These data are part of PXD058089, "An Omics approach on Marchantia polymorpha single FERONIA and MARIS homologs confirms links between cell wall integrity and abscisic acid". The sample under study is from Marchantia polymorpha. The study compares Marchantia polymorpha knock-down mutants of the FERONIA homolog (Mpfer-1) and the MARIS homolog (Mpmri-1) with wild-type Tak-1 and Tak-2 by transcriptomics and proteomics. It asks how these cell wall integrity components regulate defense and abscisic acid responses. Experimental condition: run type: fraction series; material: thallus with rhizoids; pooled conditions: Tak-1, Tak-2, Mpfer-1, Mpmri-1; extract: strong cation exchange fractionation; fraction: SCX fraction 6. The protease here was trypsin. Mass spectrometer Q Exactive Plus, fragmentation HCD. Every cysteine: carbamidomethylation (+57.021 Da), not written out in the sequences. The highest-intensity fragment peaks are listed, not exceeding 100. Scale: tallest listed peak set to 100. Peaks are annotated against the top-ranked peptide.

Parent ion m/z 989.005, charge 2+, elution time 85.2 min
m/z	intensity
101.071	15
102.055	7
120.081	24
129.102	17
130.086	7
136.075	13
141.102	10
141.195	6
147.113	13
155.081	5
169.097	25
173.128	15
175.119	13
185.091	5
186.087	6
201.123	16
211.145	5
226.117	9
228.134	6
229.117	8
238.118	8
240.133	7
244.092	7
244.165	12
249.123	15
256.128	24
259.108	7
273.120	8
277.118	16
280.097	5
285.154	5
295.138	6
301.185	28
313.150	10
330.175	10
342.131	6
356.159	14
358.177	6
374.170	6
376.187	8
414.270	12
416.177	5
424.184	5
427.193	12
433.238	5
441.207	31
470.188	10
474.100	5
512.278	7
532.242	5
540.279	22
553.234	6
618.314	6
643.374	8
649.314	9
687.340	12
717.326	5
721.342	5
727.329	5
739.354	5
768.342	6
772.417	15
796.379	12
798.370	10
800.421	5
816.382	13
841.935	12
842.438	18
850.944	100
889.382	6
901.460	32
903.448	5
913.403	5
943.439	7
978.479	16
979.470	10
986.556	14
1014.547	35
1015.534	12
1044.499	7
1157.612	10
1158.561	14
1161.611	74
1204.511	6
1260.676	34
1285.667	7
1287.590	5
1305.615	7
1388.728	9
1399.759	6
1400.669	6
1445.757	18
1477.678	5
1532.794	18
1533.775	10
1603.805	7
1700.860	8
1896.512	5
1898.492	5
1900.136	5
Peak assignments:
101.071: immonium Q
102.055: a1
120.081: immonium F
129.102: y1-18
130.086: y1-17
141.102: int. PA-28
147.113: y1
155.081: int. GP
169.097: int. PA
186.087: int. GQ
228.134: int. QV
238.118: int. PAS-18
244.165: y2
249.123: a2
256.128: int. PAS
259.108: b2-18
273.120: int. SGQ
277.118: b2
285.154: int. GQV
301.185: y3
313.150: int. PASG
356.159: b3-18
374.170: b3
414.270: y4
427.193: b4-18
441.207: int. PASGQ
532.242: b5
540.279: int. PASGQV
643.374: y6
772.417: y7
798.370: b8-18
816.382: b8
841.935: y16-18^2
842.438: y16-17^2
850.944: y16^2
901.460: y8
1014.547: y9
1161.611: y10
1260.676: y11
1388.728: y12
1445.757: y13
1532.794: y14
Possible peptides: {"EFPASGQVFLEETQIGPK": "99%"}
Modified residues: none | Chemical formula: C90H137N21O29 | Bonds covered: 15 of 17 | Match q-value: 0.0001 | Neutral mass: 1975.995 Da
Probable second peptide in the scan: TVGGGDDAFNTFFSETGAGK [z=2] - b2 201.123, y5 433.238, y7 649.314, y8 796.379, y10 1044.499, y12 1305.615